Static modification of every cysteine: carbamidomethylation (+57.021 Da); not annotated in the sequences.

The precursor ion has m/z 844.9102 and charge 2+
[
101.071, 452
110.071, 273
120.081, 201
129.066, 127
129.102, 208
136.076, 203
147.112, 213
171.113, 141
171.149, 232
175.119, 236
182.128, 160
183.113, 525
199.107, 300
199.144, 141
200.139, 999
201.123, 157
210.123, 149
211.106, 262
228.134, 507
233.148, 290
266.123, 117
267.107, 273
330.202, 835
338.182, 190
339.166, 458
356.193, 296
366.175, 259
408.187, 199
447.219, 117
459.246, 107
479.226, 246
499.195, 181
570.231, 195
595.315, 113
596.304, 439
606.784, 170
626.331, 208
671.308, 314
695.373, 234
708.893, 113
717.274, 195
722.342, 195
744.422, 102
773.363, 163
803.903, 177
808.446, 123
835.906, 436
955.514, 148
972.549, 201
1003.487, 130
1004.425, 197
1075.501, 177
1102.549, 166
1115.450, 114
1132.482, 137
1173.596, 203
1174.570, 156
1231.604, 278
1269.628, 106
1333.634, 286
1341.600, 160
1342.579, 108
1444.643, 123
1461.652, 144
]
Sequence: QVQCAM[Oxidation]FIVHQ[Deamidated]PTL (prob. 0.99)
Chemical formula: C74H117N19O22S2
Theoretical neutral mass: 1687.8062 Da
Mass error: -0.2 ppm
Share of listed intensity explained: 66%
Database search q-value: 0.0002
Residues the ladder does not order: Q1-V2, T13-L14
Explained peaks:
mz,ion
101.071,a_1
110.071,imm. H
120.081,imm. F
171.113,internal PT-28
199.107,internal PT
200.139,a_2
210.123,b_2-18
211.106,b_2-17
228.134,b_2
233.148,y_2
267.107,internal HQ[Deamidated]
330.202,y_3
338.182,b_3-18
339.166,b_3-17
356.193,b_3
366.175,internal VHQ[Deamidated]
459.246,y_4
499.195,b_4-17
570.231,b_5-17
596.304,y_5
606.784,b_10-18^2+
671.308,b_11-18^2+
695.373,y_6
717.274,b_6-17
722.342,y_12-18^2+
808.446,y_7
835.906,p-18^2+
955.514,y_8
1075.501,b_9-18
1102.549,y_9
1173.596,y_10
1269.628,y_11-64
1333.634,y_11
1341.600,b_11-18
1342.579,b_11-17
1444.643,y_12-17

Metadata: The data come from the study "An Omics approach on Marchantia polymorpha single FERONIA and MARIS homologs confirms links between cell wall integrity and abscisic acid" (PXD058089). Taxon: Marchantia polymorpha. Sample conditions: run type: fraction series; material: thallus with rhizoids; pooled conditions: Tak-1, Tak-2, Mpfer-1, Mpmri-1; extract: strong cation exchange fractionation; fraction: SCX fraction 6. Protease used: trypsin. Note that the data were acquired on Q Exactive Plus with HCD fragmentation.